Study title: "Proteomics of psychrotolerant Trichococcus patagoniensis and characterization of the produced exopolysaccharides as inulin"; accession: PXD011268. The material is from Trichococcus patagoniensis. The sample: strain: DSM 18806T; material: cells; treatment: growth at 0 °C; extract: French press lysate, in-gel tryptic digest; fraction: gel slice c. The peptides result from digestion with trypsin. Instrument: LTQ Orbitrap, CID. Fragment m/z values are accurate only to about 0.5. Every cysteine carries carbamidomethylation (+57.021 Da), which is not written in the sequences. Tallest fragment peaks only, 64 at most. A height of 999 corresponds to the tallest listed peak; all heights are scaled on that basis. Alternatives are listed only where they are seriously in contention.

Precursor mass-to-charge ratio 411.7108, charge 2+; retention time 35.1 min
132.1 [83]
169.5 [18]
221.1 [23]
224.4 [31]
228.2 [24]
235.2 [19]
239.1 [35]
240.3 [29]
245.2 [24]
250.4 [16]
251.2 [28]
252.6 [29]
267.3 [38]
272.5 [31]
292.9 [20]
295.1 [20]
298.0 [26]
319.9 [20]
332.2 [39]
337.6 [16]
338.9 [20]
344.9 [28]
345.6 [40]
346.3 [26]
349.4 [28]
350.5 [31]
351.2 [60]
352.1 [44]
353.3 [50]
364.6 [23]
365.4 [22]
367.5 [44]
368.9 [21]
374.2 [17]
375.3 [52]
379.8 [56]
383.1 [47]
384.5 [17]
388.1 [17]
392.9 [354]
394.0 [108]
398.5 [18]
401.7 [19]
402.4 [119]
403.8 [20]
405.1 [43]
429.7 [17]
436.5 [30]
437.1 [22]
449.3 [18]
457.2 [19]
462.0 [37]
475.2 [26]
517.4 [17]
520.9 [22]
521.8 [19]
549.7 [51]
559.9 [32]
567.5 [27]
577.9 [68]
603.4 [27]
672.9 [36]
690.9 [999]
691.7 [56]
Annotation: y1 +L (132.1), b4 (520.9), y6 or b6 (690.9), precursor-H2O^2 (402.4)
Ranking: {"MIEM[Oxidation]GLL": "40%", "MIEM[Oxidation]GIL": "40%", "another sequence or form": "20%"}
I/L variants: identical fragment masses.
Observed mass: 821.407 Da